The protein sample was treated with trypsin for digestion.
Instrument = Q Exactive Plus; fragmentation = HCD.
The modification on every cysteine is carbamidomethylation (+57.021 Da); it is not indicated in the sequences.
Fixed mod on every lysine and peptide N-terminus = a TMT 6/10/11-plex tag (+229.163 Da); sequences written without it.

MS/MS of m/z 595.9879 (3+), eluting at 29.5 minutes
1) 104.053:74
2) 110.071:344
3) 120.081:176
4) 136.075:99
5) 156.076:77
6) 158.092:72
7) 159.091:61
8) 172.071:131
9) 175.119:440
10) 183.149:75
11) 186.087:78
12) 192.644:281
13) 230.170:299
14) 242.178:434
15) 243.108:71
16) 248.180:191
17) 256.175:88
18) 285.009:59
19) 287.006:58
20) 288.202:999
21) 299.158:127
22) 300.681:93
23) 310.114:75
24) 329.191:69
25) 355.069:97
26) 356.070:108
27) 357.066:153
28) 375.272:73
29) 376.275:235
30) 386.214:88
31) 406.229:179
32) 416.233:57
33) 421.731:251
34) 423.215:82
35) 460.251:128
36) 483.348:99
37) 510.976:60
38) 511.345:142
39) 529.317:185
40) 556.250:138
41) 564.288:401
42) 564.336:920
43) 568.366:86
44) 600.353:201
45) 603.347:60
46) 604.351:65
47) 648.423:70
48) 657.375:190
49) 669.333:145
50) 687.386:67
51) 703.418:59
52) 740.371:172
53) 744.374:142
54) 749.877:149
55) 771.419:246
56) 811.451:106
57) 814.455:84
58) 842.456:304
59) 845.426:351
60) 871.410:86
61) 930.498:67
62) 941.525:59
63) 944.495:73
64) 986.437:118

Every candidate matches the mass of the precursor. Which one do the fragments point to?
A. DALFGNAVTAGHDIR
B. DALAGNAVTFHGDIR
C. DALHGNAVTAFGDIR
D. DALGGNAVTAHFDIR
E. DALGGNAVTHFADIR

Answer: B (DALAGNAVTFHGDIR).

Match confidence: 99%
Fragment assignments:
175.119 y1 +R
288.202 y2 +I
460.251 y4 +GD
299.158 y5^2 +H
744.374 y6 +F
845.426 y7 +T
423.215 y7^2
944.495 y8 +V
416.233 b2 +DA
529.317 b3 +L
600.353 b4 +A
657.375 b5 +G
771.419 b6 +N
842.456 b7 +A
941.525 b8 +V
749.877 b13^2
158.092 y1-NH3
814.455 a7
172.071 internal GN
186.087 internal NA
243.108 internal AGN
310.114 internal HGD
110.071 imm H
120.081 imm F
230.170 whole tag